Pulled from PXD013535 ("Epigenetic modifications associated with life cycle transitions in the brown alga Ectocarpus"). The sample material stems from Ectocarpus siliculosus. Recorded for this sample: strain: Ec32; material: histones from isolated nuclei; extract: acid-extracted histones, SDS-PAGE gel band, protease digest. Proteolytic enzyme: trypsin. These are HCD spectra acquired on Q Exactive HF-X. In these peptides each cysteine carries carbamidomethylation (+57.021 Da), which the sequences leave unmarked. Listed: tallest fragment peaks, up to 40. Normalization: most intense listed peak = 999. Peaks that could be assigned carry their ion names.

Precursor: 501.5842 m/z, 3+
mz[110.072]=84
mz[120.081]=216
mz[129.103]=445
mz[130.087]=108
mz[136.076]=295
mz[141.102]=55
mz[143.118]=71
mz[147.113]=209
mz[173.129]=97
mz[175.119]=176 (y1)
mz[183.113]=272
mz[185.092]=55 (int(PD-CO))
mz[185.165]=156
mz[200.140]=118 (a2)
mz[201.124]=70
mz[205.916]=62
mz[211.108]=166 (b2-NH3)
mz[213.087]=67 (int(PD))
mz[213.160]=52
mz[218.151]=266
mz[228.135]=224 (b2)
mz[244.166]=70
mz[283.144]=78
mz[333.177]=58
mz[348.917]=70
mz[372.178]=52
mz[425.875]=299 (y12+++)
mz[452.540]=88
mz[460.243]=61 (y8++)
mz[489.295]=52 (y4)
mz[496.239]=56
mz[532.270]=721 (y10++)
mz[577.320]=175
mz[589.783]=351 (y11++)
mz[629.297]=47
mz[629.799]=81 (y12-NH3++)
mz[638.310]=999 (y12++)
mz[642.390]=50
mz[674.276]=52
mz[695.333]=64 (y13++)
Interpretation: LNPDGSMGLEASRR
How sure: firm, 99%
Chemical formula: C60H103N21O22S; Calculated mass: 1501.7307 Da; Mass error: +0.0 ppm; Matched intensity: 51%; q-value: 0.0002; Protein: Voltage dependent anion channel (VDAC, D8LG27); Position in protein: 119-132; Species: Ectocarpus siliculosus; Precursor neutral mass: 1501.731 Da; Order not fixed by the main ion series: G5-S6, M7-E10, A11-R13